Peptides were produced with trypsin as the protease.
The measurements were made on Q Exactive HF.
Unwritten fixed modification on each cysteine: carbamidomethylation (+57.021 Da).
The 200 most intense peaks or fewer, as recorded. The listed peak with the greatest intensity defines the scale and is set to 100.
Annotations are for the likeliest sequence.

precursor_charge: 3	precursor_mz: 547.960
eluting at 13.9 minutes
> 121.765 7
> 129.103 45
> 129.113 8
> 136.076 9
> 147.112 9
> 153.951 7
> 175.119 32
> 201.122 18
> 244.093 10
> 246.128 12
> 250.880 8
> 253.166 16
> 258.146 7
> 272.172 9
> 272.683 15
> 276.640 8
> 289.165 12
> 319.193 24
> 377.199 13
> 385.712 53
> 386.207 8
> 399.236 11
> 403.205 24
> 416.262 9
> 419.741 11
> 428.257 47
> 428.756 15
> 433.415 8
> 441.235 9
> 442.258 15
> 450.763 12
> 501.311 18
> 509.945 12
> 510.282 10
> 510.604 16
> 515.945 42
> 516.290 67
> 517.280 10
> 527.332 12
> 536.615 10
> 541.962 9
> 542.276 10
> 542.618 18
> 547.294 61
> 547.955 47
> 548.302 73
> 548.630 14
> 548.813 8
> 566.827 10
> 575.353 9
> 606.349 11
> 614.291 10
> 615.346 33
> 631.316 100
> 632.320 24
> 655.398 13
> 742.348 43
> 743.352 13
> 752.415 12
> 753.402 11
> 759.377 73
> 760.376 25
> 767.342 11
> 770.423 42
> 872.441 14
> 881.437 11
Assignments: y1+ 175.119; y2+ 289.165; y3+ 403.205; y4+ 516.290; y5+ 631.316; y6+ 759.377; b3+ 399.236; b4+ 527.332; b5+ 655.398; b6+ 770.423; b6++ 385.712; b7++ 442.258; y5-NH3+ 614.291; y6-NH3+ 742.348; b2-NH3+ 253.166; b5-H2O++ 319.193; b6-H2O+ 752.415; b6-NH3+ 753.402; b6-NH3++ 377.199; precursor-H2O+++ 541.962; precursor-NH3+++ 542.276; int(QD) 244.093; int(EK) 258.146; int(EKQ) 386.207; immonium R 129.113; y5+ 13C 632.320; y6-NH3+ 13C 743.352; y6+ 13C 760.376
Possible peptides:
- LREKQDLQDLNNR - secure, 99%
PTMs: none
Intensity explained: 50%
Bonds covered: 10 of 12
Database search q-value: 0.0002
Measured neutral mass: 1640.858 Da
Stretches of unproven order: L1-E3